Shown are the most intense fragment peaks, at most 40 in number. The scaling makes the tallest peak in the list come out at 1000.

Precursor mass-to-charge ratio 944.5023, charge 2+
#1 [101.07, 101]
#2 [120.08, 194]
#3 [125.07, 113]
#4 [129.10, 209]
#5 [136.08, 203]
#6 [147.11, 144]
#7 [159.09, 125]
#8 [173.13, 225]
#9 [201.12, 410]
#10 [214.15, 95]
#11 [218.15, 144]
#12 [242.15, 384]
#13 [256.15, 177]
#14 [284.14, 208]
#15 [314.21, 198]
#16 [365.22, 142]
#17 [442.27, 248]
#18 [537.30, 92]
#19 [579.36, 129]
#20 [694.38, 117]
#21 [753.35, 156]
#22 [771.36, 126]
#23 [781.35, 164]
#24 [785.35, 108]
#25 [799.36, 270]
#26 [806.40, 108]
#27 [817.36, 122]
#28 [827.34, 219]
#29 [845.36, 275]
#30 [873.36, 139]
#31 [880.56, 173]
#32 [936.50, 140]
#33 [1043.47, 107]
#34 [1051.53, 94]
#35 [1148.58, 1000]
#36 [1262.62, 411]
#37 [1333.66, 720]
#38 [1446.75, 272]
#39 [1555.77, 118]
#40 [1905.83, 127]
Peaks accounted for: 147.11 y1 +K, 218.15 y2 +A, 365.22 y3 +F, 579.36 y5 +TL, 694.38 y6 +D, 936.50 y8 +EL, 1051.53 y9 +D, 1148.58 y10 +P, 1262.62 y11 +N, 1333.66 y12 +A, 1446.75 y13 +I, 201.12 b2 +SL, 314.21 b3 +L, 442.27 b4 +Q, 173.13 a2, 214.15 internal-LQ-CO, 242.15 internal-LQ, 101.07 immonium Q, 120.08 immonium F
Top hit: SLLQIANPDELDTLFAK 99%
Modified residues: none; Chemical formula: C85H138N20O28; Calculated mass: 1886.9989 Da; Share of listed intensity explained: 61%; Bonds covered: 13 of 16; Precursor neutral mass: 1886.990 Da; Residues the ladder does not order: S1-L2, E10-L11, T13-L14

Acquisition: Proteins were cut into peptides with trypsin.